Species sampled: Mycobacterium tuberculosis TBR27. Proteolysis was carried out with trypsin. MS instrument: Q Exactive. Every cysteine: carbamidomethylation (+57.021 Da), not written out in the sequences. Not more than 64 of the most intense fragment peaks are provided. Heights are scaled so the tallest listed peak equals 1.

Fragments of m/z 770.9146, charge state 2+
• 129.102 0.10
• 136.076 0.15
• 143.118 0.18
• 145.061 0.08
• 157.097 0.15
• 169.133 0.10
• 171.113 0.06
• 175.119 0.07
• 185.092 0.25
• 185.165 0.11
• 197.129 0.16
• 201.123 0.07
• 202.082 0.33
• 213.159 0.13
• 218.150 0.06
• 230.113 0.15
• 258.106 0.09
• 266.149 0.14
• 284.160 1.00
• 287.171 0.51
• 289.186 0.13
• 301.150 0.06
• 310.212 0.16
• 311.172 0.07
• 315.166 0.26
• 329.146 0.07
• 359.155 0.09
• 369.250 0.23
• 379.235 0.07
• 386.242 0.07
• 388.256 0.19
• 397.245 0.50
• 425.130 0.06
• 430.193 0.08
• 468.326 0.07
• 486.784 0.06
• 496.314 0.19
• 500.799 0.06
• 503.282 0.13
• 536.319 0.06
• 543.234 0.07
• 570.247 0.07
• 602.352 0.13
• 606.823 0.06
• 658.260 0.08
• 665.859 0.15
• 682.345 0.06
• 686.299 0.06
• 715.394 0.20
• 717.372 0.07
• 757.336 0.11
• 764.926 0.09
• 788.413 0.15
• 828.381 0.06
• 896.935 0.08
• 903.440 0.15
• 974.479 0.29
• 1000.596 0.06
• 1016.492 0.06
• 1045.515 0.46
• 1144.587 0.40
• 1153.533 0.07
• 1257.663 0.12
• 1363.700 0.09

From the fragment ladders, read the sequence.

Precursor m/z 770.9146, charge 2+, neutral mass 1539.815 Da.

Beginning at water plus a proton (19.018), read the y ions from the C-terminus:
y2 218.150: +199.132 = maybe A + K; order not shown
y3 289.186: +71.036 = A
y4 388.256: +99.070 = V
y5 503.282: +115.026 = D
y6 602.352: +99.070 = V
y7 717.372: +115.020 = D
y8 788.413: +71.041 = A
y9 903.440: +115.027 = D
y10 974.479: +71.039 = A
y11 1045.515: +71.036 = A
y12 1144.587: +99.072 = V
y13 1257.663: +113.076 = L/I
Step from the last y ion to MH+: 283.16 = a gap, left open

b-ion series, N-terminus onward, starting at 1.007 (a proton):
b2 185.092: +184.085 = maybe P + S; order not shown
b3 284.160: +99.068 = V
b4 397.245: +113.085 = L/I
b5 496.314: +99.069 = V

These singly charged ions give only part of the sequence: <gap 184.085>VLVAADADVDVA<gap 199.132>. Read L as L or I.

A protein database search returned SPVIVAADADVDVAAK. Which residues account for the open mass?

- SP: calculated 184.085, observed 184.085
- AK: calculated 199.132, observed 199.132
Its calculated mass is 1539.814 Da, and the precursor gives 1539.815.

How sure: 0.99
Explained peaks: [(129.102, "y1-H2O"), (143.118, "internal-VA-CO"), (157.097, "a2"), (169.133, "internal-PV-CO"), (171.113, "internal-VA"), (185.092, "b2"), (185.165, "internal-VI-CO"), (197.129, "internal-PV"), (201.123, "y2-NH3"), (213.159, "internal-VI"), (218.150, "y2"), (258.106, "internal-AAD"), (266.149, "b3-H2O"), (284.160, "b3"), (289.186, "y3"), (310.212, "internal-PVI"), (329.146, "internal-AADA"), (369.250, "a4"), (379.235, "b4-H2O"), (388.256, "y4"), (397.245, "b4"), (496.314, "b5"), (503.282, "y5"), (602.352, "y6"), (717.372, "y7"), (788.413, "y8"), (903.440, "y9"), (974.479, "y10"), (1045.515, "y11"), (1144.587, "y12"), (1257.663, "y13")]